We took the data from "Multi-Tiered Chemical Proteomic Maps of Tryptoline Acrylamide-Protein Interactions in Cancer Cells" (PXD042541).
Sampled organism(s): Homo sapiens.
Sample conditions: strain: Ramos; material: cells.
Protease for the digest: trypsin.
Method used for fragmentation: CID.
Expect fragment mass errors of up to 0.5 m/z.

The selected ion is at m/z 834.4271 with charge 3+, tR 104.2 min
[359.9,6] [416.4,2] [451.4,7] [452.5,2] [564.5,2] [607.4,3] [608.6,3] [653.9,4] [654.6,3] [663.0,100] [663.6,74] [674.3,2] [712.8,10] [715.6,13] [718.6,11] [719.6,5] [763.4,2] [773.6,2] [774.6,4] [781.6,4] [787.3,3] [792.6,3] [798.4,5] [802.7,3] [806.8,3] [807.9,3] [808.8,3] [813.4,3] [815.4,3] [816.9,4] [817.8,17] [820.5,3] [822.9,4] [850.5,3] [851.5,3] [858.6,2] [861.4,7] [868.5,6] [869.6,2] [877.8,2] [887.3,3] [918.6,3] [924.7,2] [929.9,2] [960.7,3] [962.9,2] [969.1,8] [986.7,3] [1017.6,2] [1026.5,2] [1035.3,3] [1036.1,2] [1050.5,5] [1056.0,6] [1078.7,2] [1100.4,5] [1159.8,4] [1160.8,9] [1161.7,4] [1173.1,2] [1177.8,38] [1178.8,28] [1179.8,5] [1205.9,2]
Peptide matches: {"SDAEYTNSPLVPTFC(cam)TPGLK(tmtpro)": "60%"}
Observed mass: 2500.259 Da
Peak annotations: y9^2 at 663.0, b11 at 1177.8, b11+i at 1178.8, y12^2 at 817.8, y4 at 718.6, y10^2 at 712.8, y1 at 451.4, b8 at 868.5, y4+i at 719.6, b7 at 781.6, b8-H2O at 850.5, y2 at 564.5, b10 at 1078.7, b7-H2O at 763.4, b8+i at 869.6, y1+i at 452.5